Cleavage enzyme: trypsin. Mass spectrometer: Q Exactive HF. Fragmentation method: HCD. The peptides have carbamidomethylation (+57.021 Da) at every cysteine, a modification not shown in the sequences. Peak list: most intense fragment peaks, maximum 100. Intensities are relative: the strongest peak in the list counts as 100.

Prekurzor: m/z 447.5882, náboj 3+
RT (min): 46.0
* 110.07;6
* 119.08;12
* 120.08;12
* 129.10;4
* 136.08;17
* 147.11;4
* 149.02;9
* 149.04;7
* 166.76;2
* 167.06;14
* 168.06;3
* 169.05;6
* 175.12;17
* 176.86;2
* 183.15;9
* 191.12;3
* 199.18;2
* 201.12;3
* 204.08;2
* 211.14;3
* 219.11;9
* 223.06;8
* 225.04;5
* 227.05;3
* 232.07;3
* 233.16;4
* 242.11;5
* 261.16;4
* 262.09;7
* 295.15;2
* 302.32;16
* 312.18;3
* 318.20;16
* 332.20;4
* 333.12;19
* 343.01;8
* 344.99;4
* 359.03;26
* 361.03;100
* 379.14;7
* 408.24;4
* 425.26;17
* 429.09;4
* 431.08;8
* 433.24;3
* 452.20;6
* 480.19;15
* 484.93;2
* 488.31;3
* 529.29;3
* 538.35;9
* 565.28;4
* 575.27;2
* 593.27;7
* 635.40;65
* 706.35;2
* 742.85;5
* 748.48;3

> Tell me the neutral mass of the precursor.
1339.743 Da = 3 × (m/z − 1.00728).

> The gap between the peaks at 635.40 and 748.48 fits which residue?
The spacing of 113.08 matches leucine or isoleucine (L/I), whose residue mass is 113.08.

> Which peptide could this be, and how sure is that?
TCAFIIPILHR 0.99

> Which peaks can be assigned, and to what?
635.40 = y5, 333.12 = b3, 425.26 = y3, 175.12 = y1, 318.20 = y5++, 480.19 = b4, 120.08 = imm(F), 538.35 = y4, 262.09 = b2, 593.27 = b5, 379.14 = internal CAF, 452.20 = a4, 110.07 = imm(H), 332.20 = internal AFI, 261.16 = y4-NH3++, 408.24 = y3-NH3, 565.28 = a5, 312.18 = y2, 748.48 = y6, 575.27 = b5-H2O, 295.15 = y2-NH3

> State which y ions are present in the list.
y1, y2, y3, y4, y5 and y6.

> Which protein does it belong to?
RNA helicase (QR46_4242, A0A132NNW3), residues 187 to 197.